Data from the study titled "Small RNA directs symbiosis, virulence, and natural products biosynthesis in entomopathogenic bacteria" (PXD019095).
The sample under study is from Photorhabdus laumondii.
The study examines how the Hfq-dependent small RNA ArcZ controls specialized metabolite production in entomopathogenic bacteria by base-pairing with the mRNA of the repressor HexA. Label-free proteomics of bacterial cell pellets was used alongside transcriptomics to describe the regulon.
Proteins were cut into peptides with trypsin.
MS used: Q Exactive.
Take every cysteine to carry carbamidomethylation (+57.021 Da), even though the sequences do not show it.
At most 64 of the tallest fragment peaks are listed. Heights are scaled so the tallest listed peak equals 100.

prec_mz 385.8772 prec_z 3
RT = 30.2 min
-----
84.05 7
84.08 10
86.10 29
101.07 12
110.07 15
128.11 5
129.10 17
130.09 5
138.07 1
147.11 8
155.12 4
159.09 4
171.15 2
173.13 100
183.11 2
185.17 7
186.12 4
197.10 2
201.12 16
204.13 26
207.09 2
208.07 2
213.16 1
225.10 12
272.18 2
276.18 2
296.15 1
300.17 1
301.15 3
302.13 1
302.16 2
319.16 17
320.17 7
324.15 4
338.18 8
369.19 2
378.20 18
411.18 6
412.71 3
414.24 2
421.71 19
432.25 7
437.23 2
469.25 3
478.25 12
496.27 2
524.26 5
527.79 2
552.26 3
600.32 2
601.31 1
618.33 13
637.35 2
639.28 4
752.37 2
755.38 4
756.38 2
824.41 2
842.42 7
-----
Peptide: TVISHWIN(deam)GK (99%)
Modified residues: deamidation on N8
Molecular formula: C53H82N14O15
Calculated monoisotopic mass: 1154.6084 Da
Backbone bonds with an ion: 9 of 9
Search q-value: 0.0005
Protein's organism: Photorhabdus laumondii
Observed mass: 1154.610 Da
What each peak is: imm K-NH3 (84.08); imm L/I (86.10); imm H (110.07); y(1)-H2O (129.10); y(1)-NH3 (130.09); y(1) (147.11); imm W (159.09); a(2) (173.13); b(2)-H2O (183.11); VI-CO internal (185.17); y(2)-H2O (186.12); SH-CO internal (197.10); b(2) (201.12); y(2) (204.13); SH-H2O internal (207.09); VI internal (213.16); SH internal (225.10); WI-CO internal (272.18); HW-CO internal (296.15); WI internal (300.17); y(5)-NH3 2+ (301.15); y(3)-NH3 (302.13); y(3) (319.16); ISH-H2O internal (320.17); HW internal (324.15); ISH internal (338.18); y(6) 2+ (378.20); SHW internal (411.18); y(7)-H2O 2+ (412.71); y(4)-H2O (414.24); y(7) 2+ (421.71); y(4) (432.25); HWI internal (437.23); y(8)-H2O 2+ (469.25); y(8) 2+ (478.25); ISHW internal (524.26); y(9) 2+ (527.79); HWIN(deam) internal (552.26); y(5) (618.33); y(6) (755.38); y(6) isotope (756.38); y(7)-H2O (824.41); y(7) (842.42)